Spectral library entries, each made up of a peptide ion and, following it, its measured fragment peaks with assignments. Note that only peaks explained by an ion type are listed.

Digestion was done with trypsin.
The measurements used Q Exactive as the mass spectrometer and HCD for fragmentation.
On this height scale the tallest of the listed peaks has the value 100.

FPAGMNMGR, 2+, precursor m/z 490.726
{833.377, 26} <y8>, {736.324, 100} <y7>, {719.302, 1} <y7-NH3>, {665.286, 66} <y6>,
{648.263, 1} <y6-NH3>, {608.266, 7} <y5>, {477.225, 11} <y4>, {460.195, 1} <y4-NH3>,
{417.192, 72} <y8²⁺>, {373.187, 1} <b4>, {363.182, 3} <y3>, {357.161, 1} <PAGM internal>,
{316.167, 3} <b3>, {245.129, 17} <b2>, {232.141, 3} <y2>, {226.119, 6} <PAG internal>,
{217.134, 22} <a2>, {175.119, 5} <y1>, {169.098, 22} <PA internal>, {141.102, 23} <PA-CO internal>,
{120.081, 47} <immonium F>, {104.053, 1} <immonium M>
How sure: 0.99

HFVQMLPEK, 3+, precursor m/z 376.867
{643.302, 22} <b5>, {626.277, 10} <b5-NH3>, {615.307, 7} <a5>, {512.263, 54} <b4>,
{486.296, 14} <y4>, {384.204, 25} <b3>, {373.209, 88} <y3>, {366.193, 22} <b3-H2O>,
{285.135, 45} <b2>, {276.155, 20} <y2>, {258.144, 25} <y2-H2O>, {257.139, 17} <a2>,
{256.635, 10} <b4²⁺>, {228.135, 18} <VQ internal>, {227.103, 31} <PE internal>, {199.108, 30} <PE-CO internal>,
{187.108, 19} <y3²⁺>, {147.113, 72} <y1>, {130.087, 39} <y1-NH3>, {129.103, 52} <y1-H2O>,
{120.081, 100} <immonium F>, {110.072, 50} <immonium H>, {104.053, 43} <immonium M>, {101.071, 17} <immonium Q>
How sure: 0.99

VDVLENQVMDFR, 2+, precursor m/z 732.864
{1151.549, 31} <y9>, {1038.469, 47} <y8>, {1011.493, 100} <b9-H2O M+1>, {1010.491, 98} <b9-H2O>,
{909.423, 43} <y7>, {322.187, 35} <y2>, {314.171, 32} <b3>, {215.103, 33} <b2>,
{175.119, 36} <y1>, {120.081, 23} <immonium F>
How sure: 0.99

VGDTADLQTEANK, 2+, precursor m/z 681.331
{1262.588, 47} <y12>, {1244.575, 8} <y12-H2O>, {1205.569, 19} <y11>, {1090.542, 33} <y10>,
{989.492, 67} <y9>, {918.454, 100} <y8>, {803.430, 47} <y7>, {690.343, 36} <y6>,
{673.314, 23} <y6-NH3>, {562.283, 58} <y5>, {559.236, 12} <b6>, {461.237, 21} <y4>,
{444.210, 12} <b5>, {426.197, 10} <b5-H2O>, {373.171, 17} <b4>, {355.162, 12} <b4-H2O>,
{345.140, 15} <GDTA internal>, {332.193, 30} <y3>, {288.120, 12} <DTA internal>, {274.103, 19} <GDT internal>,
{272.125, 52} <b3>, {270.109, 9} <DTA-H2O internal>, {261.156, 24} <y2>, {256.093, 11} <GDT-H2O internal>,
{217.082, 18} <DT internal>, {199.072, 7} <DT-H2O internal>, {189.087, 11} <DT-CO internal>, {173.092, 10} <TA internal>,
{157.097, 27} <b2>, {147.113, 14} <y1>, {129.103, 33} <a2>
How sure: 0.99